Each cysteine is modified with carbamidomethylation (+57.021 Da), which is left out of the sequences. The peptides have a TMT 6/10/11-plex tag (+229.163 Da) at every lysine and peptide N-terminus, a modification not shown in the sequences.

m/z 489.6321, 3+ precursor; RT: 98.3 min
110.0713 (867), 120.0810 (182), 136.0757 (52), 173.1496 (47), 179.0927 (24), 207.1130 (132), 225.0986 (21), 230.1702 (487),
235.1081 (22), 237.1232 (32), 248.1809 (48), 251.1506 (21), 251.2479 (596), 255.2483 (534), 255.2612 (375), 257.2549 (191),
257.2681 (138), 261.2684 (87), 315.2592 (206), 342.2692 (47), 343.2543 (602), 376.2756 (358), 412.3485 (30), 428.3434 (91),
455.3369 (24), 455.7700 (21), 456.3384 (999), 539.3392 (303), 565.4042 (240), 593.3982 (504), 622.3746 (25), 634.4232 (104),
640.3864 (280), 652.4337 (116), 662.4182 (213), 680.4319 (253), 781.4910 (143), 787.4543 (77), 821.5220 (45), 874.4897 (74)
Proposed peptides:
#1 ILHSFTYK: very high
Modifications: only the fixed ones
Error: +3.1 ppm
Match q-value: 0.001
Source protein: Cytochrome P450, family 4, subfamily V, member 2a (A0A3Q2CY85)
Protein positions: 214-221
Residues the ladder does not order: none
Interpreted peaks: imm. H 110.0713, imm. F 120.0810, imm. Y 136.0757, int. SF-CO 207.1130, int. HS 225.0986, tag ion 230.1702, int. SF 235.1081, int. LH 251.1506, a1 315.2592, b1 343.2543, y1 376.2756, a2 428.3434, b6-H2O++ 455.7700, b2 456.3384, y2 539.3392, a3 565.4042, b3 593.3982, y3-H2O 622.3746, y3 640.3864, a4 652.4337, b4-H2O 662.4182, b4 680.4319, y4 787.4543, y5 874.4897

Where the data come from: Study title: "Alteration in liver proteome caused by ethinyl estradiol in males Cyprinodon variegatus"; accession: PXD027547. Organism(s): Cyprinodon variegatus. Sample conditions: run type: fraction series; material: liver; sex: male; TMT mix: 5 ethinyl estradiol 100 ng/L pools and 5 solvent control (DMSO) pools; time: 7 days exposure. Cleaved with trypsin. The peptides were measured on LTQ Orbitrap Elite.